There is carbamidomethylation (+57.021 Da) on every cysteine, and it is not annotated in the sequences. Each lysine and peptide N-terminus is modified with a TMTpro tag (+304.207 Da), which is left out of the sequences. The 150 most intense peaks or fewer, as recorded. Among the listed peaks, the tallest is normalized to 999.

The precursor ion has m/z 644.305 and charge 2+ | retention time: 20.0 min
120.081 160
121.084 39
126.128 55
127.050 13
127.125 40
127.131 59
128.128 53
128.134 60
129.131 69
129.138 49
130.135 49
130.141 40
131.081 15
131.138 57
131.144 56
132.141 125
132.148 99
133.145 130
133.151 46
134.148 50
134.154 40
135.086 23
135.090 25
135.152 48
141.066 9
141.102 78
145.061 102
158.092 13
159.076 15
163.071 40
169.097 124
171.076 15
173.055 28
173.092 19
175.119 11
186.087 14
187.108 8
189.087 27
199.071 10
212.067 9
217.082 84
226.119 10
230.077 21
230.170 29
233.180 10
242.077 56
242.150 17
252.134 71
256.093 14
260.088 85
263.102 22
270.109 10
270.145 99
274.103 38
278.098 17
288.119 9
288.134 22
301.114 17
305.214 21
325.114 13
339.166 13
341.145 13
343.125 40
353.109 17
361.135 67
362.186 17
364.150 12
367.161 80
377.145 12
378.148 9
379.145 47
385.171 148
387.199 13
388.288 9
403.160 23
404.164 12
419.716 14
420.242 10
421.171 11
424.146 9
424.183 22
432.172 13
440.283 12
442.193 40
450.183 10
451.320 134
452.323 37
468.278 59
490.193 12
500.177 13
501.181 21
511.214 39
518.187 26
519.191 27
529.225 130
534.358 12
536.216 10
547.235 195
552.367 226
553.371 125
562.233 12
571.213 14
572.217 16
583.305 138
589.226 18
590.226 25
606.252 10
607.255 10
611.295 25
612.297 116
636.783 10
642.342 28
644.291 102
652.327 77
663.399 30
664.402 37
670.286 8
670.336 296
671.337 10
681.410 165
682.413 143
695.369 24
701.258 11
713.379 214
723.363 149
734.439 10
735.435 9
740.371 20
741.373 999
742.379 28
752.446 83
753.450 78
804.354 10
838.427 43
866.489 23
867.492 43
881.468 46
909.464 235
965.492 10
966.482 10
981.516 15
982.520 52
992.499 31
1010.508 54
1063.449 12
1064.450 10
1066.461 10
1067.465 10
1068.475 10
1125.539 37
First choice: YDSAPATDGS
P(correct): 99%
Molecular formula: C48[13C]7H83N11[15N]2O22 | Monoisotopic mass: 1286.5951 Da | Protein: Streptavidin (P22629) | Location: 84-93 | Species: Streptomyces avidinii | Observed mass: 1286.595 Da | Termini: one end was not made by the enzyme | Order not fixed by the main ion series: G9-S10
Fragment ions:
163.071	y2
278.098	y3
379.145	y4
450.183	y5
547.235	y6
468.278	b1
583.305	b2
670.336	b3
741.373	b4
838.427	b5
909.464	b6
1010.508	b7
1125.539	b8
145.061	y2-H2O
260.088	y3-H2O
361.135	y4-H2O
432.172	y5-H2O
529.225	y6-H2O
652.327	b3-H2O
723.363	b4-H2O
992.499	b7-H2O
440.283	a1
642.342	a3
713.379	a4
881.468	a6
982.520	a7
131.081	internal SA-CO
141.066	internal SA-H2O
141.102	internal AP-CO
159.076	internal SA
169.097	internal AP
173.055	internal DG
173.092	internal AT
189.087	internal TD-CO
199.071	internal TD-H2O
217.082	internal TD
252.134	internal PAT-H2O
256.093	internal DSA-H2O
270.109	internal ATD-H2O
270.145	internal PAT
274.103	internal DSA
288.119	internal ATD
385.171	internal PATD
442.193	internal PATDG
305.214	intact tag
126.128	reporter ion
127.125	reporter ion
127.131	reporter ion
128.128	reporter ion
128.134	reporter ion
129.131	reporter ion
129.138	reporter ion
130.135	reporter ion
130.141	reporter ion
131.138	reporter ion
131.144	reporter ion
132.141	reporter ion
132.148	reporter ion
133.145	reporter ion
133.151	reporter ion
134.148	reporter ion
134.154	reporter ion
135.152	reporter ion
671.337	b3 M+1
742.379	b4 M+1

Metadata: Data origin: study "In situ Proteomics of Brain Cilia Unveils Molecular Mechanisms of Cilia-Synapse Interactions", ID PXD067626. Biological source: Mus musculus. Experimental condition: extract: streptavidin-enriched biotinylated proteins; fraction: fraction 2. Peptides were produced with trypsin as the protease. Fragmentation by HCD.